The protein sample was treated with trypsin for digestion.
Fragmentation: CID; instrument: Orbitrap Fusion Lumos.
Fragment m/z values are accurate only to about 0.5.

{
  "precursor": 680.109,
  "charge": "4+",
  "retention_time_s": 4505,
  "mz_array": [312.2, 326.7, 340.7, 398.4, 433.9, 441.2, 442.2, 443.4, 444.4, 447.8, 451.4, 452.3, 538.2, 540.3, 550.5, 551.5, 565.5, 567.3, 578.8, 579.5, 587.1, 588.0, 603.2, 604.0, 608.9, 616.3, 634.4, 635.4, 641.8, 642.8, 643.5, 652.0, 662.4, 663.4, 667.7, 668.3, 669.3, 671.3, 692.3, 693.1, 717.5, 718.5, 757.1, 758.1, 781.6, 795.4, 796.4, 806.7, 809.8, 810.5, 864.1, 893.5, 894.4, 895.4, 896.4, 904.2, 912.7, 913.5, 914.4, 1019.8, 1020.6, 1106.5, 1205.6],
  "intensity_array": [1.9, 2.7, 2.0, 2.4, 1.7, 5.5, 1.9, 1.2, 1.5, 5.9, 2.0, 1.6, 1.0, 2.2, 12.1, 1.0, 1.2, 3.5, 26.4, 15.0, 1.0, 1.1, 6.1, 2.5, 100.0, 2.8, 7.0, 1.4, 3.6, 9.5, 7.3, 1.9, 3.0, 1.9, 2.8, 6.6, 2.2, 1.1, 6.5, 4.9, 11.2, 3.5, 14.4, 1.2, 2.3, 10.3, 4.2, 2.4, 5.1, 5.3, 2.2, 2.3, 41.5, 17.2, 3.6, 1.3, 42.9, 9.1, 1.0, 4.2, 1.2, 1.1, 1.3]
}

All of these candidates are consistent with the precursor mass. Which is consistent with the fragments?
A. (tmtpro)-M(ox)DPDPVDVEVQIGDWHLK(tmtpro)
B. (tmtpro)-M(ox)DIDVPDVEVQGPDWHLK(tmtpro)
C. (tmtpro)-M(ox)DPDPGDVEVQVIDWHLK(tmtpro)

B, which is (tmtpro)-M(ox)DIDVPDVEVQGPDWHLK(tmtpro).

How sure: 0.99
Fragment annotation:
608.9  y13^3+
912.7  y13^2+
894.4  b5
578.8  y7^2+
895.4  b5 M+1
757.1  y10^2+
550.5  y6^2+
717.5  b10^2+
795.4  b4
642.8  y8^2+
692.3  y9^2+
809.8  b12^2+
796.4  b4 M+1
1019.8  y15^2+
567.3  b2
662.4  b3-H2O
806.7  y11^2+
781.6  b11^2+
864.1  y12^2+
451.4  y1